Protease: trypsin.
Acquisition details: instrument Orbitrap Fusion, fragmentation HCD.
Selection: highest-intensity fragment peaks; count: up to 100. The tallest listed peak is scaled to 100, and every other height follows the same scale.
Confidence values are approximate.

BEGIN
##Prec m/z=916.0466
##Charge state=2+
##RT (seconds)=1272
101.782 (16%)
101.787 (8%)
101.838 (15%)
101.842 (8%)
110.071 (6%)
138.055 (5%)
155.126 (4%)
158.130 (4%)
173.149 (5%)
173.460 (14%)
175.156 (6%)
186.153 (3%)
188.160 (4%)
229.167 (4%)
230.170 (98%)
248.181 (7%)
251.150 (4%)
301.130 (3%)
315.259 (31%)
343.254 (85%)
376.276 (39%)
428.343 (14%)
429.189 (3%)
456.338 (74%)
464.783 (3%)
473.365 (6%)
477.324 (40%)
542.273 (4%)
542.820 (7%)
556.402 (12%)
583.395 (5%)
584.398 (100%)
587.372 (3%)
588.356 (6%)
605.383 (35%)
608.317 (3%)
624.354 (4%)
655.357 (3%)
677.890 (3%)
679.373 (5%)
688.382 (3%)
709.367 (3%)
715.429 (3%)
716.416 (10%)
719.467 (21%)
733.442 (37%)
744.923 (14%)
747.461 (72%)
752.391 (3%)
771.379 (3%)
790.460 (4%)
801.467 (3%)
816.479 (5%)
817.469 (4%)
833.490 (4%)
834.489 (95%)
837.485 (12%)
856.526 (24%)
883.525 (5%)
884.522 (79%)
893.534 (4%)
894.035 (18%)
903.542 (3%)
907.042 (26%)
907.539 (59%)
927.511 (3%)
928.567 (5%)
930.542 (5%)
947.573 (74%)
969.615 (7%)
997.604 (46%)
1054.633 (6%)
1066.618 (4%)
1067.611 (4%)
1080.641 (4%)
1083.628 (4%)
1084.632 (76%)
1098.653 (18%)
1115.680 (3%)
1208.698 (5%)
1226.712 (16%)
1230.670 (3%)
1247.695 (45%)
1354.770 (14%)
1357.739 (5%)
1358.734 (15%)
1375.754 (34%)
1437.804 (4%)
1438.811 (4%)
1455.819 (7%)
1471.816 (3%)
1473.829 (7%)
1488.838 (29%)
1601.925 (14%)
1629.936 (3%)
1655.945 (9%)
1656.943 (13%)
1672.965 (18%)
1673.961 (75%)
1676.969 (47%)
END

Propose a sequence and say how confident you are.
[TMT6plex]-LIQYHLTQQTK[TMT6plex] [0.99]

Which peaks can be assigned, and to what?
* 376.28 = y1
* 477.32 = y2
* 605.38 = y3
* 733.44 = y4
* 834.49 = y5
* 947.57 = y6
* 1084.63 = y7
* 542.82 = y7^2+
* 1247.70 = y8
* 624.35 = y8^2+
* 1375.75 = y9
* 688.38 = y9^2+
* 1488.84 = y10
* 744.92 = y10^2+
* 343.25 = b1
* 456.34 = b2
* 584.40 = b3
* 747.46 = b4
* 884.52 = b5
* 997.60 = b6
* 1098.65 = b7
* 1226.71 = b8
* 1354.77 = b9
* 677.89 = b9^2+
* 1455.82 = b10
* 587.37 = y3-H2O
* 588.36 = y3-NH3
* 715.43 = y4-H2O
* 716.42 = y4-NH3
* 816.48 = y5-H2O
* 817.47 = y5-NH3
* 930.54 = y6-NH3
* 1066.62 = y7-H2O
* 1067.61 = y7-NH3
* 1230.67 = y8-NH3
* 1357.74 = y9-H2O
* 1358.73 = y9-NH3
* 679.37 = y9-H2O^2+
* 1471.82 = y10-NH3
* 1080.64 = b7-H2O
* 1208.70 = b8-H2O
* 1437.80 = b10-H2O
* 315.26 = a1
* 428.34 = a2
* 556.40 = a3
* 719.47 = a4
* 856.53 = a5
* 969.62 = a6
* 907.04 = precursor-H2O^2+
* 907.54 = precursor-NH3^2+
* 251.15 = int(HL)
* 301.13 = int(YH)
* 429.19 = int(QYH)
* 542.27 = int(IQYH)
* 110.07 = imm. H
* 230.17 = intact tag
* 1438.81 = b10-H2O isotope